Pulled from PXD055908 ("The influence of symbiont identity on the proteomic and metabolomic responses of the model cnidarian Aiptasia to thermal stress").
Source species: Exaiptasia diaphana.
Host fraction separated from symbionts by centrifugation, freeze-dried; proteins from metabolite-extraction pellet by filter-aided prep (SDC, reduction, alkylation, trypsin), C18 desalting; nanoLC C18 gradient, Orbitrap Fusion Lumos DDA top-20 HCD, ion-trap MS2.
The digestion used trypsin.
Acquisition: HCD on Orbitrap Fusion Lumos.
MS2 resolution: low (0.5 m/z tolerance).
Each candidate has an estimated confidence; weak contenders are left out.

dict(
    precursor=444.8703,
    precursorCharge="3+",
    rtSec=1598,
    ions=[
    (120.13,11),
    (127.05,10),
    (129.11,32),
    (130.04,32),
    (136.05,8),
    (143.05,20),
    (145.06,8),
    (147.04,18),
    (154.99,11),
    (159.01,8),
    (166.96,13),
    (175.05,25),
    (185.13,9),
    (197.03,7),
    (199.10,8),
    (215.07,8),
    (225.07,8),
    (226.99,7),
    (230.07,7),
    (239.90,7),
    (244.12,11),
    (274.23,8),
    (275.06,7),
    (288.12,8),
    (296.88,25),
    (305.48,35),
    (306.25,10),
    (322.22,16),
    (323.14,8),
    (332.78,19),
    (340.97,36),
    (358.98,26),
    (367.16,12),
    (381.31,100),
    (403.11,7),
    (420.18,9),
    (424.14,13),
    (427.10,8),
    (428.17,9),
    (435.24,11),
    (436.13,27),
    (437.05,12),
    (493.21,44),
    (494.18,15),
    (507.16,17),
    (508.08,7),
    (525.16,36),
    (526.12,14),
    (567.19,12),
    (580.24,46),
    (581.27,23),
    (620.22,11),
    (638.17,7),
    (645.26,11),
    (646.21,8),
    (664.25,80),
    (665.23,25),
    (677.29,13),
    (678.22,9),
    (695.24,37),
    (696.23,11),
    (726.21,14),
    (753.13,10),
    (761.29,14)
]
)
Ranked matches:
1. [Carbamidomethyl]-DGHGTIDSGNFR (prob. 0.60)
2. D[Carbamidomethyl]GHGTIDSGNFR (prob. 0.15)
3. DGH[Carbamidomethyl]GTIDSGNFR (prob. 0.15)
Observed mass: 1331.589 Da
Peak assignments for the leading candidate: 580.24 -> y5 | 493.21 -> y4 | 695.24 -> y6 | 525.16 -> b5 | 436.13 -> y3 | 175.05 -> y1 | 581.27 -> y5 13C | 507.16 -> b5-18 | 322.22 -> y2 | 494.18 -> y4 13C | 526.12 -> b5 13C | 424.14 -> b4 | 367.16 -> b3 | 120.13 -> imm. F | 620.22 -> b6-18 | 696.23 -> y6 13C | 145.06 -> a1 | 508.08 -> b5-18 13C | 638.17 -> b6 | 230.07 -> b2